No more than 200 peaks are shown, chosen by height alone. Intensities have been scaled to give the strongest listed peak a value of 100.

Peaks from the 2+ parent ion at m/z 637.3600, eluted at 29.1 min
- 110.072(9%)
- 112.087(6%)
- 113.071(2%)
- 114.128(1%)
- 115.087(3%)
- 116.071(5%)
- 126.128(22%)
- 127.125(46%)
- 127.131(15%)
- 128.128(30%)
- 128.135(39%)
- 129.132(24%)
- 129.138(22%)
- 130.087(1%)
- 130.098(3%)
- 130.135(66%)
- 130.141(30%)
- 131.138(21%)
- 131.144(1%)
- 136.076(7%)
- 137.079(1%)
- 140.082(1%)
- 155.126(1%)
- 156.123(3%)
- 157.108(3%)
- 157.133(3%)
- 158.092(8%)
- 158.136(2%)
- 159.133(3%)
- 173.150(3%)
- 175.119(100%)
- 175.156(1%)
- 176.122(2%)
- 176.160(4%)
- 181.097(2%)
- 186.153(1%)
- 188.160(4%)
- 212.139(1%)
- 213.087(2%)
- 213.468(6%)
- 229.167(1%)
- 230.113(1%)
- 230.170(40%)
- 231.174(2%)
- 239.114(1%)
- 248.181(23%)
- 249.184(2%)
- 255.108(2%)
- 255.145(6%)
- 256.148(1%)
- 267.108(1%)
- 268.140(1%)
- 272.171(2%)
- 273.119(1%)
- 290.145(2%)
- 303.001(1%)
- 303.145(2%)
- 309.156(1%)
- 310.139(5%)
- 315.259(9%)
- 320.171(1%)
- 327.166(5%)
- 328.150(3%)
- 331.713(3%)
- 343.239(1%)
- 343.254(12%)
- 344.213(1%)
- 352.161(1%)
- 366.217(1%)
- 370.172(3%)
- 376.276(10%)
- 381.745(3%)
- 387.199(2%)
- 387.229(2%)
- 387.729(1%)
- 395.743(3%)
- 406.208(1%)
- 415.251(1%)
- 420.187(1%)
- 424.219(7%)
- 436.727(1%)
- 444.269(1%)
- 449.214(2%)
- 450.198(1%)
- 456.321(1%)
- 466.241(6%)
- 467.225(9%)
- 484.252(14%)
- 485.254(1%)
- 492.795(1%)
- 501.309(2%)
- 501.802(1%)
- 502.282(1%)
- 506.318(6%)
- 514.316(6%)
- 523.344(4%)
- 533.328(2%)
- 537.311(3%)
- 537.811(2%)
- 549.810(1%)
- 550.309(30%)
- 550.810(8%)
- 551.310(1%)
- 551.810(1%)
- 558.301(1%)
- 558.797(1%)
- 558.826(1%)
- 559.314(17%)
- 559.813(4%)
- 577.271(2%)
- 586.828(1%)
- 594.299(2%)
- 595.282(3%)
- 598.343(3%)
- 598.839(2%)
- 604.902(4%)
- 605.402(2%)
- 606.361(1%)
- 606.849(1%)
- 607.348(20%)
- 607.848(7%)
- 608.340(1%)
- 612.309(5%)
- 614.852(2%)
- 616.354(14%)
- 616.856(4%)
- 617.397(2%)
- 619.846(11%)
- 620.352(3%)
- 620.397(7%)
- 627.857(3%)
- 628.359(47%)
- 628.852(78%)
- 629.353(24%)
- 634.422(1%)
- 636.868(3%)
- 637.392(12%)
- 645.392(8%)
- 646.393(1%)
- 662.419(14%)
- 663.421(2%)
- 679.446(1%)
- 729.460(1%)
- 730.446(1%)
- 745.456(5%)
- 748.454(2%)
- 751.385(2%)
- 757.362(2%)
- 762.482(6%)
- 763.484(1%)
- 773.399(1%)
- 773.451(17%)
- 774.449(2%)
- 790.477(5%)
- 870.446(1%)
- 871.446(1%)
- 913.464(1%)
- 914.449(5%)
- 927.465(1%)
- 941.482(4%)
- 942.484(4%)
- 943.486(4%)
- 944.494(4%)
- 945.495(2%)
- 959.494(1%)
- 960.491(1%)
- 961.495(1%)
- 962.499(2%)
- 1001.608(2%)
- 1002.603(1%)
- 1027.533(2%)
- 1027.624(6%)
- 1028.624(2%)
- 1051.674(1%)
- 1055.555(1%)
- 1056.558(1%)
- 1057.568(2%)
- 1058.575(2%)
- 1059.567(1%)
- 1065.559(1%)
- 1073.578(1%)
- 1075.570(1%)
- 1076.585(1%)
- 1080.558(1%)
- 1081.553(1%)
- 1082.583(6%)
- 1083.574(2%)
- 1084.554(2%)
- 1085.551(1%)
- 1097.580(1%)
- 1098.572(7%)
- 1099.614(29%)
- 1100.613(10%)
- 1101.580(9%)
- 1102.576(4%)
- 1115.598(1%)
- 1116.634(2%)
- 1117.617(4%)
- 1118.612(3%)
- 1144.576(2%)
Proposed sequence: [TMT6plex]-IYRQPPDR
Reliability: very high, 99%
Formula: C54[13C]4H93N16[15N]O15 | Monoisotopic mass: 1272.7142 Da | Intensity explained: 68% | Bond coverage: 7 of 7 | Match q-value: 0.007 | Protein: Nebulin (NEB, F6U1P4) | Protein positions: 2928-2935 | Taxon: Equus caballus | Measured neutral mass: 1272.705 Da
Assigned peaks: 112.09: immonium R-NH3 | 126.13: reporter ion | 127.13: reporter ion | 127.13: reporter ion | 128.13: reporter ion | 128.14: reporter ion | 129.13: reporter ion | 129.14: reporter ion | 130.14: reporter ion | 130.14: reporter ion | 131.14: reporter ion | 131.14: reporter ion | 136.08: immonium Y | 137.08: immonium Y iso1 | 157.11: y1-H2O | 158.09: y1-NH3 | 175.12: y1 | 176.12: y1 iso1 | 213.09: int PD | 230.17: tag ion | 231.17: tag ion iso1 | 273.12: y2-NH3 | 290.15: y2 | 310.14: int PPD | 315.26: a1 | 320.17: int YR | 343.25: b1 | 370.17: y3-NH3 | 387.20: y3 | 387.23: b4-NH3(2+) | 387.73: b4-NH3(2+) iso1 | 395.74: b4(2+) | 444.27: b5(2+) | 466.24: y7(2+) | 467.23: y4-NH3 | 484.25: y4 | 485.25: y4 iso1 | 492.80: b6(2+) | 506.32: b2 | 550.31: b7(2+) | 550.81: b7(2+) iso1 | 551.31: b7(2+) iso2 | 594.30: y5-H2O | 595.28: y5-NH3 | 612.31: y5 | 628.36: parent-H2O(2+) | 628.85: parent-NH3(2+) | 629.35: parent-NH3(2+) iso1 | 634.42: a3 | 645.39: b3-NH3 | 646.39: b3-NH3 iso1 | 662.42: b3 | 663.42: b3 iso1 | 751.39: y6-NH3 | 762.48: a4 | 763.48: a4 iso1 | 773.45: b4-NH3 | 774.45: b4-NH3 iso1 | 790.48: b4 | 913.46: y7-H2O | 914.45: y7-NH3 | 1082.58: b7-NH3 | 1083.57: b7-NH3 iso1 | 1099.61: b7 | 1100.61: b7 iso1

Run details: Sample source (organism): Equus caballus. Recorded for this sample: strain: Warmblood; material: gluteus medius muscle; mixed groups: myofibrillar myopathy and control horses in one TMT10 set; extract: RIPA buffer protein extract, tryptic peptides. enzyme=trypsin. Acquired on Q Exactive HF.